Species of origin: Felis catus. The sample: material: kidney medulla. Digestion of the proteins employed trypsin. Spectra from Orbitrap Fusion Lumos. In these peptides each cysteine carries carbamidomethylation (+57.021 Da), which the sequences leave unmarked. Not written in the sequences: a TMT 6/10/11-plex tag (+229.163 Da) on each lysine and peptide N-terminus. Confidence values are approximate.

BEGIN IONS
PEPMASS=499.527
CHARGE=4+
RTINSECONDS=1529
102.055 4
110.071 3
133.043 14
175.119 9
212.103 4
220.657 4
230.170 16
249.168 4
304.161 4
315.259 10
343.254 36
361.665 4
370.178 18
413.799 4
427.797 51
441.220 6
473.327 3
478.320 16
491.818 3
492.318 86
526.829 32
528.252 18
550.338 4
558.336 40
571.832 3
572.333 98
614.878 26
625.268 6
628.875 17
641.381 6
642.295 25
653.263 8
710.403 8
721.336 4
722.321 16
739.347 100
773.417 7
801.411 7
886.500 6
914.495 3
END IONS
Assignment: IPGKECIPNSHER (confidence 99%)
Monoisotopic mass: 1994.0773 Da
Share of listed intensity explained: 77%
Backbone bonds with an ion: 10 of 12
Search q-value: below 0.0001
Source protein: Serotransferrin (TF, A0ABI7XZV6)
Order taken from the database: P2-K4
Peaks accounted for: immonium E (102.055) | immonium H (110.071) | immonium C(cam) (133.043) | y1 (175.119) | PN internal (212.103) | cleaved tag (230.170) | y2 (304.161) | a1 (315.259) | b1 (343.254) | y6-NH3++ (361.665) | y6++ (370.178) | b4++ (427.797) | y3 (441.220) | b5++ (492.318) | y4 (528.252) | b6++ (572.333) | y5-NH3 (625.268) | b7++ (628.875) | PGKE internal (641.381) | y5 (642.295) | y6-H2O (721.336) | y6-NH3 (722.321) | y6 (739.347) | PGKEC internal (801.411) | PGKECI internal (914.495)